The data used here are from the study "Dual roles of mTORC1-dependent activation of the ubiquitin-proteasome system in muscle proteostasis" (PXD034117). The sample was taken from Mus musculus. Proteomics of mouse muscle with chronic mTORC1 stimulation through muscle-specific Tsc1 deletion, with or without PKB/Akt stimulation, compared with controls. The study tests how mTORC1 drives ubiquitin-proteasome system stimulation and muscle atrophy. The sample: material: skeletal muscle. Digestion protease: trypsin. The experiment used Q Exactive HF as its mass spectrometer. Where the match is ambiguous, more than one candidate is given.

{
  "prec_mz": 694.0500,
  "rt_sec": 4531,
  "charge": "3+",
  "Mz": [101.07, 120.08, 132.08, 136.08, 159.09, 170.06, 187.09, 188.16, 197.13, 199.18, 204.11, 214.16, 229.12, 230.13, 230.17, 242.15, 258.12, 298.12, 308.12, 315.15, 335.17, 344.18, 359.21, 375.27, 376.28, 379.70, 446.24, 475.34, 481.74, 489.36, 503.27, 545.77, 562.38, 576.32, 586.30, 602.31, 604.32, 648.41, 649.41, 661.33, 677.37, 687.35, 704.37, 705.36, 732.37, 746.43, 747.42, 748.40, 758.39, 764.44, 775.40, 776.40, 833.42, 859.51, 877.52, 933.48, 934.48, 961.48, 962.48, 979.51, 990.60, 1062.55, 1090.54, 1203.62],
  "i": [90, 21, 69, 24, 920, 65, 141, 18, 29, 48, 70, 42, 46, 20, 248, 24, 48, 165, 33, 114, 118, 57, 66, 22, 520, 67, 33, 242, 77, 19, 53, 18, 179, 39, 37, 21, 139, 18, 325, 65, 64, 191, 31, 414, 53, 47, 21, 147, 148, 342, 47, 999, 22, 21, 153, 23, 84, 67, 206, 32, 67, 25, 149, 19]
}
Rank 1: [TMT6plex]-ETTGSGAQELLESATK[TMT6plex]
P(correct): 0.70
Other candidates: [TMT6plex]-ETTGSAGQELLESATK[TMT6plex], 0.30
The peaks leave doubt about the order of one residue pair.
Precursor neutral mass: 2079.128 Da
Explained peaks, taking the likeliest candidate:
376.28 y1+
705.36 b5+
764.44 y5+
230.17 tag ion
687.35 b5-H2O+
877.52 y6+
101.07 imm Q
961.48 b8+
990.60 y7+
359.21 b1+
677.37 a5+
746.43 y5-H2O+
933.48 a8+
833.42 b7+
747.42 y5-NH3+
859.51 y6-H2O+